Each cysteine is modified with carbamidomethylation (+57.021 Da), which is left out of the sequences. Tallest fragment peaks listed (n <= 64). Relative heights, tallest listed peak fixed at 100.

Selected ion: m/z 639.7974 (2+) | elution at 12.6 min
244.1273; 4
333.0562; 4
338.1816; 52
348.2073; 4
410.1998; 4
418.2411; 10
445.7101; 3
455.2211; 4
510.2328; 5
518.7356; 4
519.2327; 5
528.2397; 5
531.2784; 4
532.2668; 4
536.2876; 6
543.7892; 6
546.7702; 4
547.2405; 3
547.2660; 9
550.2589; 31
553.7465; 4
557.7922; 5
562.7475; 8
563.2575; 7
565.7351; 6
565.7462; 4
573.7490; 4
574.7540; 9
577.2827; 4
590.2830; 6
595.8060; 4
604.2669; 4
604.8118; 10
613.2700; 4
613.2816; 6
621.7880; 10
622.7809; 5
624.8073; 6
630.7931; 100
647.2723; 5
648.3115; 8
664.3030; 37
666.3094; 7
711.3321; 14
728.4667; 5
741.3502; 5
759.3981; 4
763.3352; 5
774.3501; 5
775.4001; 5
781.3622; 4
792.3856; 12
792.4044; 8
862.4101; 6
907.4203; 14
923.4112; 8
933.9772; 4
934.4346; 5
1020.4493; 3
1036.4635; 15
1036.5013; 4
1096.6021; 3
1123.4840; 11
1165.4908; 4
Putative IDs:
* [+42.0106]-ISEDKNPDYR (0.85)
Calculated monoisotopic mass: 1277.5888 Da
Error: -6.7 ppm
Explained intensity: 55%
Backbone bonds with an ion: 7 of 9
From protein: Junction plakoglobin (JUP, P14923)
Taxon: Homo sapiens
Neutral mass: 1277.580 Da
Order not shown by the fragments: P7-D8, Y9-R10
Peak labels: 244.1273 int(DK); 338.1816 y2; 455.2211 int(DKNP); 518.7356 y8(2+); 519.2327 y8(2+) isotope; 550.2589 y4; 553.7465 y9-NH3(2+); 630.7931 p-H2O(2+); 647.2723 y5-NH3; 664.3030 y5; 711.3321 b6-H2O; 792.4044 y6; 907.4203 y7; 923.4112 b8-H2O; 1036.4635 y8; 1123.4840 y9

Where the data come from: The biological source of the sample is Homo sapiens. Experimental condition: strain: HIEC-6; treatment: anti-Golm1 (GP73) antibody pull-down; extract: immunoprecipitation. Protein cleavage by trypsin. Analysis was carried out on Bruker Daltonics timsTOF series.